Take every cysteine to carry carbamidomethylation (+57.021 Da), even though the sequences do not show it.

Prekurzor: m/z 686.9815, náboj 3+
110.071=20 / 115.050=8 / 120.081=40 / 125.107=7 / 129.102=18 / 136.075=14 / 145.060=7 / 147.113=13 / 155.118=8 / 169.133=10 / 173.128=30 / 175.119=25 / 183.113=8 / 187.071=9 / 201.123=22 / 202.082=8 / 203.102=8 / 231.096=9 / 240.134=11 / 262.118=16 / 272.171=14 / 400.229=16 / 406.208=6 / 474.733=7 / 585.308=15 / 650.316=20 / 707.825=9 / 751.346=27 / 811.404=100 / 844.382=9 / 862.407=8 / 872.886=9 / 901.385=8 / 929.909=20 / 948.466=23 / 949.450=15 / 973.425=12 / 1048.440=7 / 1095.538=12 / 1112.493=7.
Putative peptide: LSGGGGESDGFFHPEGQPQR
Assignment confidence: 0.99
PTMs: none
Calculated mass: 2057.9191 Da
Error: +1.7 ppm
Explained intensity: 76%
Bond coverage: 14 of 19
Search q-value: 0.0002
Fragment matches:
mz,ion
110.07,immonium H
115.05,int. GG
120.08,immonium F
145.06,int. SG
173.13,a2
175.12,y1
183.11,b2-H2O
187.07,int. GE
201.12,b2
202.08,int. SGG
240.13,b3-H2O
400.23,y3
406.21,y7++
474.73,y8++
585.31,y5
650.32,y11++
707.83,y12++
751.35,y13++
811.40,y7
844.38,y15++
872.89,y16++
901.39,y17++
929.91,y18++
948.47,y8
973.43,y19++
1095.54,y9

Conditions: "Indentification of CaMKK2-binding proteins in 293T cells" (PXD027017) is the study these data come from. The sample originates from Homo sapiens. The sample: strain: HEK293T; material: cells; genotype: Flag empty vector; treatment: pull-down control (Flag empty vector); extract: anti-Flag immunoprecipitate. Proteolysis was carried out with trypsin. Recorded with HCD fragmentation (instrument: Q Exactive).